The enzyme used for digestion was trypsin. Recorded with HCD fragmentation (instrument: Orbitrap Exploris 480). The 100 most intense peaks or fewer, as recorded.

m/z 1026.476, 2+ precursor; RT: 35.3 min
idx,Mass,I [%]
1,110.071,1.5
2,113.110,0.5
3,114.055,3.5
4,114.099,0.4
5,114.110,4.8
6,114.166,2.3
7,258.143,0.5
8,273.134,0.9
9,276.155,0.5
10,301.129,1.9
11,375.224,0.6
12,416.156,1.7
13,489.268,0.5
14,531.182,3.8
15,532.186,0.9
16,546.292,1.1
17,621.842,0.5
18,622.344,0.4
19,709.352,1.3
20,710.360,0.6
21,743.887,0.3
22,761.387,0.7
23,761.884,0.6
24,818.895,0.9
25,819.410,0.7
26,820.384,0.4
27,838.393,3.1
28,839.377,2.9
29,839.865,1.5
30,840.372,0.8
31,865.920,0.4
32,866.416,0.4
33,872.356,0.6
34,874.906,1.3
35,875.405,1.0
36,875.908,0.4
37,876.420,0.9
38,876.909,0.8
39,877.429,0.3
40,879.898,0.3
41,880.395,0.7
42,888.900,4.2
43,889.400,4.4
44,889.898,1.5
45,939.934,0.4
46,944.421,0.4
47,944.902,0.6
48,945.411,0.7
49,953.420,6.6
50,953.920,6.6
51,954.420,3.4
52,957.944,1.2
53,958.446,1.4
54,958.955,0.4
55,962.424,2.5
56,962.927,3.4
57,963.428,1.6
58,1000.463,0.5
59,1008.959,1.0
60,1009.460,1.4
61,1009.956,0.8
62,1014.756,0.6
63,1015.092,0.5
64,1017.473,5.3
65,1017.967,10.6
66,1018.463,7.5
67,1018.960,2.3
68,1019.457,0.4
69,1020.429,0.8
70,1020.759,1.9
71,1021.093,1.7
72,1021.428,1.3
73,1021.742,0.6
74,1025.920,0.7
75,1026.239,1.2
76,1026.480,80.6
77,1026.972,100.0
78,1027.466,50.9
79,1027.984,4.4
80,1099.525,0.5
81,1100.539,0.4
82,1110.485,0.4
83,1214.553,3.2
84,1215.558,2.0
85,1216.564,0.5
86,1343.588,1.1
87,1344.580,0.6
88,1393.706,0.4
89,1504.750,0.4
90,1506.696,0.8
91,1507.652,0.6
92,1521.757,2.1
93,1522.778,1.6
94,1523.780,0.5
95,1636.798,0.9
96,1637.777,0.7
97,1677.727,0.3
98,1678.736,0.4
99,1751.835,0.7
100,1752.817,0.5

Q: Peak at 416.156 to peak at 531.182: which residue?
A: The residue matching the gap of 115.026 is aspartate (D), residue mass 115.027.

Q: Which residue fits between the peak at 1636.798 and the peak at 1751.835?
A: A gap of 115.037 fits aspartate (D), residue mass 115.027.

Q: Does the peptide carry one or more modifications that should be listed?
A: No reportable modification.

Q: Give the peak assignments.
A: 110.071: imm. H, 258.143: y2-H2O, 273.134: a2, 276.155: y2, 301.129: b2, 375.224: y3, 416.156: b3, 489.268: y4, 531.182: b4, 532.186: b4 iso1, 546.292: y5, 709.352: y6, 710.360: y6 iso1, 761.387: y13 2+, 761.884: y13 2+ iso1, 818.895: y14 2+, 820.384: y7-H2O, 838.393: y7, 872.356: b7, 876.420: y15 2+, 879.898: b15-H2O 2+, 880.395: b15-NH3 2+, 888.900: b15 2+, 889.400: b15 2+ iso1, 889.898: b15 2+ iso2, 944.421: b16-H2O 2+, 944.902: b16-NH3 2+, 945.411: b16-NH3 2+ iso1, 953.420: y8, 954.420: y8 iso1, 957.944: y16 2+, 958.446: y16 2+ iso1, 958.955: y16 2+ iso2, 1000.463: b8, 1017.473: prec-H2O 2+, 1017.967: prec-NH3 2+, 1018.463: prec-NH3 2+ iso1, 1018.960: prec-NH3 2+ iso2, 1019.457: prec-NH3 2+ iso3, 1026.480: prec 2+, 1099.525: b9, 1214.553: b10, 1215.558: b10 iso1, 1216.564: b10 iso2, 1343.588: b11, 1344.580: b11 iso1, 1393.706: y12, 1504.750: y13-NH3, 1521.757: y13, 1636.798: y14, 1677.727: b14, 1678.736: b14 iso1, 1751.835: y15

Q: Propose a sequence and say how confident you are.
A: HYDDQGRKVDEYGNVEK
ID confidence: confident, 99%